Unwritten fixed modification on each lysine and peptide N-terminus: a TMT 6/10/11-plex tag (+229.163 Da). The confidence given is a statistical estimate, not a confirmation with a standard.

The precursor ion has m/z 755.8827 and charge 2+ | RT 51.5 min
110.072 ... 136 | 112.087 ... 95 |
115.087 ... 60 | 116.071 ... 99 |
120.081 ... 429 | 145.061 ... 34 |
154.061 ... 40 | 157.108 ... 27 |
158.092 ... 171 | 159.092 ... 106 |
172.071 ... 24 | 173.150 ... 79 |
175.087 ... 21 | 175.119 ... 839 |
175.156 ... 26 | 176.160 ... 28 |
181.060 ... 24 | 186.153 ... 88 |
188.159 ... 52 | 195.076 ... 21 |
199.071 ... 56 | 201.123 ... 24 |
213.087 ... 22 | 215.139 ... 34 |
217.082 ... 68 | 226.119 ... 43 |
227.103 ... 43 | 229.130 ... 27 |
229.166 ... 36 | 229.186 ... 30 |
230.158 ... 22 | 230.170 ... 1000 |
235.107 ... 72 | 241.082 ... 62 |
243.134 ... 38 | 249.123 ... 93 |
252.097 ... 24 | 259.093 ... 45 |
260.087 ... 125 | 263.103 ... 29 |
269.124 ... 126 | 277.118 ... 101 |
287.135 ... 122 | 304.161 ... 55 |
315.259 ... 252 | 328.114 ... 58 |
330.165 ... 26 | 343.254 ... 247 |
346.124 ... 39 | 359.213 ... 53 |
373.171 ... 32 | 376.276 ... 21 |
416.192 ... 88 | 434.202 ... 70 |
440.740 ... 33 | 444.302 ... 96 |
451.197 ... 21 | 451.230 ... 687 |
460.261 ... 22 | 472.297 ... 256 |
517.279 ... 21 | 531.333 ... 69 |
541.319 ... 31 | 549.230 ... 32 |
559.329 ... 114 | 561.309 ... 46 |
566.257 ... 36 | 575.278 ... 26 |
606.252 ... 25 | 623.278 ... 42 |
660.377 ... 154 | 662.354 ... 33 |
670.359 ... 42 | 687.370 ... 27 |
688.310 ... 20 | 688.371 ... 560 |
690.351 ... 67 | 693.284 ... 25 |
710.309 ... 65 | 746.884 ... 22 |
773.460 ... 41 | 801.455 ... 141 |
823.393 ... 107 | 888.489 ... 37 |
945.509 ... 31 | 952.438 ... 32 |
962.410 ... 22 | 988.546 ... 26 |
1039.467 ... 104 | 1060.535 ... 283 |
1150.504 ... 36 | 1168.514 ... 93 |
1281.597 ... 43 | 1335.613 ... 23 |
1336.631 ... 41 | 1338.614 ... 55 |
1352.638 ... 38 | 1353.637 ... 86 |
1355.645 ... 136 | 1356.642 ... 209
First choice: LESEISGDFER, probability 80% / LESELSGDFER, probability 20%
I/L variants: identical fragment masses.
Observed mass: 1509.751 Da
Fragment assignments under the best match: 230.170 [cleaved tag]; 175.119 [y1]; 451.230 [y3]; 688.371 [b4]; 120.081 [imm. F]; 1060.535 [b8]; 472.297 [b2]; 315.259 [a1]; 343.254 [b1]; 158.092 [y1-NH3]; 660.377 [a4]; 801.455 [b5]; 260.087 [internal SGD]; 287.135 [y2-NH3]; 559.329 [b3]; 823.393 [y7]; 1039.467 [y9]; 277.118 [internal FE]; 444.302 [a2]; 112.087 [imm. R-NH3]; 249.123 [internal FE-CO]; 1168.514 [y10]; 235.107 [internal DF-CO]; 434.202 [y3-NH3]; 531.333 [a3]; 217.082 [internal ES]; 710.309 [y6]; 328.114 [internal ESE-H2O]; 199.071 [internal ES-H2O]; 304.161 [y2]; 623.278 [y5]; 670.359 [b4-H2O]; 773.460 [a5]; 346.124 [internal ESE]; 243.134 [internal EI]; 888.489 [b6]; 1150.504 [y10-H2O]; 566.257 [y4]; 145.061 [internal SG]; 215.139 [internal EI-CO]; 549.230 [y4-NH3]; 952.438 [y8]; 373.171 [internal ISGD]; 541.319 [b3-H2O]; 945.509 [b7]; 263.103 [internal DF]; 157.108 [y1-H2O]; 330.165 [internal SEI]; 606.252 [y5-NH3]; 693.284 [y6-NH3]; 201.123 [internal IS]; 746.884 [p-H2O 2+]

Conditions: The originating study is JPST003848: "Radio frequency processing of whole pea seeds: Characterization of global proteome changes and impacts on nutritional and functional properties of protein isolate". This one is from Lathyrus oleraceus subsp. oleraceus. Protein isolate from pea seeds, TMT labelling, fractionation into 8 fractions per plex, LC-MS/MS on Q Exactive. Sample details: material: seed protein isolate. The digest was prepared with trypsin. MS2 spectra: HCD, acquired on Q Exactive.